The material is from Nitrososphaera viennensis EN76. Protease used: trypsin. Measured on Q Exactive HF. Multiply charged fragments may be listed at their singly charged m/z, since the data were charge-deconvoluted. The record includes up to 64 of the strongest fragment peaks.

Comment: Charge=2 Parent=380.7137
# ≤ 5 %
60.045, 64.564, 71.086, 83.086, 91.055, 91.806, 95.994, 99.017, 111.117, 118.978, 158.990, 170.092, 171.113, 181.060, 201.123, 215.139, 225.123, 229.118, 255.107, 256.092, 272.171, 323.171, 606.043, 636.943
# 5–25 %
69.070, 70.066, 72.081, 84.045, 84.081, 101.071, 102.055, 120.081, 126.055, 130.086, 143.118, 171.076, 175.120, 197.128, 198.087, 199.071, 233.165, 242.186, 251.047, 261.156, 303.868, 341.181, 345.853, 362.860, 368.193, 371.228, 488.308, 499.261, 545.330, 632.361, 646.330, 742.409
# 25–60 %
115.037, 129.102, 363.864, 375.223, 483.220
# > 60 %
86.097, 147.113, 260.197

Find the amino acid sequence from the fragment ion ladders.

From precursor m/z 380.7137 and charge 2+, the neutral mass comes to 759.413 Da.

y ions in order from the C-terminus, measured from water plus a proton (19.018):
y1 147.113: +128.095 = K
y2 260.197: +113.084 = L/I
y3 375.223: +115.026 = D
y4 488.308: +113.085 = L/I
y5 545.330: +57.022 = G
y6 632.361: +87.031 = S
Remaining mass between the last y ion and MH+: 128.06 = Q

Record: peptide QSGIDIK, matched; mass 759.413 Da, calculated. These steps cannot tell L from I.

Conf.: 99%
Annotated peaks: immonium L/I = 86.097 | y2 = 260.197 | y1 = 147.113 | b5-18 = 483.220 | y1-18 = 129.102 | y3 = 375.223 | y1-17 = 130.086 | y5 = 545.330 | a1 = 101.071 | immonium K-17 = 84.081 | int. GI-28 = 143.118 | immonium Q-17 = 84.045 | b4-18 = 368.193 | y6 = 632.361 | b2-18 = 198.087 | b2-17 = 199.071 | y4 = 488.308 | y2-18 = 242.186 | int. GI = 171.113 | int. ID-28 = 201.123 | immonium S = 60.045 | int. ID = 229.118 | b3-17 = 256.092 | b3-18 = 255.107